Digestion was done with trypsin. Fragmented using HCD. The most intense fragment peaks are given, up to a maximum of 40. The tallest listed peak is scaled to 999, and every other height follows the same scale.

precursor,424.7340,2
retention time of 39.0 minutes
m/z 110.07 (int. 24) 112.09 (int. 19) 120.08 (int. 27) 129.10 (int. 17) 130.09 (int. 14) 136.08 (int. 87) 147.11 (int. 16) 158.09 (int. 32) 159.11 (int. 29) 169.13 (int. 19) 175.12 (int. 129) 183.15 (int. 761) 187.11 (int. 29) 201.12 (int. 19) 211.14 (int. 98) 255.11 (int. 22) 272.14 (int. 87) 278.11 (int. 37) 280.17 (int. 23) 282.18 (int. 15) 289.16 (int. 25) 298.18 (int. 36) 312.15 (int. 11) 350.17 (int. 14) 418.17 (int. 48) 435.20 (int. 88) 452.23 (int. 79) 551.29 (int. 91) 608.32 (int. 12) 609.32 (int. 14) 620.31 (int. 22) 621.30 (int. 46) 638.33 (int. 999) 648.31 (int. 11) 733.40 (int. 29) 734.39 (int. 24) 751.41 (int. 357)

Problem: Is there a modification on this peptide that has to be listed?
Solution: None to report.

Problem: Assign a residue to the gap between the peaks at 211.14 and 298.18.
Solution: Observed 87.04, residue mass 87.03, matched to serine (S).

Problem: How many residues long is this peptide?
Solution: Peptide length = 7 residues.

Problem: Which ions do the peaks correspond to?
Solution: 175.12 is y1 +R, 289.16 is y2 +N, 452.23 is y3 +Y, 551.29 is y4 +V, 638.33 is y5 +S, 751.41 is y6 +I, 211.14 is b2 +PI, 298.18 is b3 +S, 158.09 is y1-NH3, 272.14 is y2-NH3, 435.20 is y3-NH3, 620.31 is y5-H2O, 621.30 is y5-NH3, 733.40 is y6-H2O, 280.17 is b3-H2O, 183.15 is a2, 159.11 is internal SV-CO, 187.11 is internal SV, 201.12 is internal IS, 278.11 is internal YN, 350.17 is internal SVY, 112.09 is imm(R-NH3), 136.08 is imm(Y)

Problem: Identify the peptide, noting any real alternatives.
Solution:
  PISVYNR | 99%

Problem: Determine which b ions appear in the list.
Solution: b2 and b3.

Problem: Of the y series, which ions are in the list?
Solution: y1, y2, y3, y4, y5 and y6.

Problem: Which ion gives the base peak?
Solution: m/z 638.33, ion y5, the last 5 residues (SVYNR), charge 1+.